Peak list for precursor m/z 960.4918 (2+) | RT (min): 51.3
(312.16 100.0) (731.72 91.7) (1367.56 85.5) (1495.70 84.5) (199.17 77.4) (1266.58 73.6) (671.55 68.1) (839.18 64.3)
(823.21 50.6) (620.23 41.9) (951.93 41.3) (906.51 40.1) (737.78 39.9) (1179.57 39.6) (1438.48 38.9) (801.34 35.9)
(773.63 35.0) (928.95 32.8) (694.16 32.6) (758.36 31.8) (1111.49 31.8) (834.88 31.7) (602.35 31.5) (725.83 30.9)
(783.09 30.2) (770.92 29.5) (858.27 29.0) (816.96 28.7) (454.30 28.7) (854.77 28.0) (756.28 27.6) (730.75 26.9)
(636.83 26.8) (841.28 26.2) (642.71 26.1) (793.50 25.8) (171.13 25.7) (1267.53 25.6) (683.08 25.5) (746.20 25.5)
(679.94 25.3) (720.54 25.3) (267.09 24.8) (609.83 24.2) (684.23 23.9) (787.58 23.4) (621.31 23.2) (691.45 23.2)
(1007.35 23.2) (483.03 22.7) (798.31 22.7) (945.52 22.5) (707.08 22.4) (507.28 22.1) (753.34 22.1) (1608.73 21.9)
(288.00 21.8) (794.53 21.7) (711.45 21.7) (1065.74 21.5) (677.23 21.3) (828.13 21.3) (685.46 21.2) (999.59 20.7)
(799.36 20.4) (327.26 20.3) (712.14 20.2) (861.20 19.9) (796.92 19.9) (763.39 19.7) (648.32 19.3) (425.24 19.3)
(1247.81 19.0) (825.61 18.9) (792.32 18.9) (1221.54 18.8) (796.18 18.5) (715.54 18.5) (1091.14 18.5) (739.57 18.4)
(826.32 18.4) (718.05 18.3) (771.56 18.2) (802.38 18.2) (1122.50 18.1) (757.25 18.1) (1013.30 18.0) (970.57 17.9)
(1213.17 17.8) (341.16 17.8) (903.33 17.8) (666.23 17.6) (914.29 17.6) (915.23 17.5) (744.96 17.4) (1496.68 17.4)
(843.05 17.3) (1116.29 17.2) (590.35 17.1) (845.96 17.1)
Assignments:
507.28,y4
620.23,y5 +I
691.45,y6 +A
906.51,y9 +GSA
1007.35,y10 +T
1122.50,y11 +D
1179.57,y12 +G
590.35,y12++
1266.58,y13 +S
1367.56,y14 +T
1438.48,y15 +A
1495.70,y16 +G
1608.73,y17 +I
199.17,b2 +VV
312.16,b3 +I
425.24,b4 +I
798.31,b9
171.13,a2
454.30,a5
951.93,precursor-H2O++
1267.53,y13 13C
1496.68,y16 13C
Match: VVIIGATSGDTGSAAIEGC(+71.04)K
Chance of being right: 0.70
Neutral mass: 1918.969 Da

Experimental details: Cleavage enzyme: trypsin. These are HCD spectra acquired on Orbitrap Fusion. Fragments were measured at unit resolution, so match them within 0.5 m/z.